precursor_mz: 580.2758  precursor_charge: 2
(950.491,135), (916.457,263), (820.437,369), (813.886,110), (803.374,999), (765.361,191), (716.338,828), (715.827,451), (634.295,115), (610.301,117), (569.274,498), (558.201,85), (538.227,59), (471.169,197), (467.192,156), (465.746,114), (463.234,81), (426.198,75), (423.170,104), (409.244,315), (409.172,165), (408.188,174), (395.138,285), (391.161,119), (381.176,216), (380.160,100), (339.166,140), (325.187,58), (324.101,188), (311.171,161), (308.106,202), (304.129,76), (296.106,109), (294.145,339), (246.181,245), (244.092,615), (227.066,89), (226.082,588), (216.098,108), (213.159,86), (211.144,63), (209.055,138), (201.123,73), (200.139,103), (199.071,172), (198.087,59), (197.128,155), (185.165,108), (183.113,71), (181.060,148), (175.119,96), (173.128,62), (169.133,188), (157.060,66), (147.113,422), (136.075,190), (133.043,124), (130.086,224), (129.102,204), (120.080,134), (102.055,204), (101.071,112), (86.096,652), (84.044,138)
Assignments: 84.044 = immonium E-18 | 86.096 = immonium L/I | 102.055 = a_1 | 120.080 = immonium F | 129.102 = y_1-18 | 130.086 = y_1-17 | 133.043 = immonium C(cam) | 136.075 = immonium Y | 147.113 = y_1 | 173.128 = int LS-28 | 183.113 = int LS-18 | 201.123 = int LS | 216.098 = a_2 | 226.082 = b_2-18 | 227.066 = b_2-17 | 244.092 = b_2 | 246.181 = y_2 | 296.106 = int C(cam)Y-28 | 308.106 = int FC(cam) | 324.101 = int C(cam)Y | 339.166 = b_3-18 | 395.138 = int SFC(cam) | 409.244 = y_3 | 423.170 = int C(cam)YV | 426.198 = b_4-18 | 471.169 = int FC(cam)Y | 558.201 = int SFC(cam)Y | 569.274 = y_4 | 716.338 = y_5 | 803.374 = y_6 | 916.457 = y_7
Top candidate: ENLSFC(cam)YVK [0.99]
Modified residues: carbamidomethylation on C6; Molecular formula: C52H78N12O16S; Calculated mass: 1158.5379 Da; Precursor error: -0.8 ppm; Intensity explained: 64%; Cleavages seen: 7 of 8

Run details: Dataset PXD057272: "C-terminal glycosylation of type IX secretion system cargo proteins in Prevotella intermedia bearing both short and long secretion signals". The sample material stems from Prevotella intermedia ATCC 25611 = DSM 20706. Recorded for this sample: strain: ATCC 25611; medium: brain-heart infusion and tryptic soy broth with hemin, vitamin K and cysteine; time: 24 h growth. Protease used: trypsin. Tandem mass spectra were obtained on Orbitrap Fusion Lumos.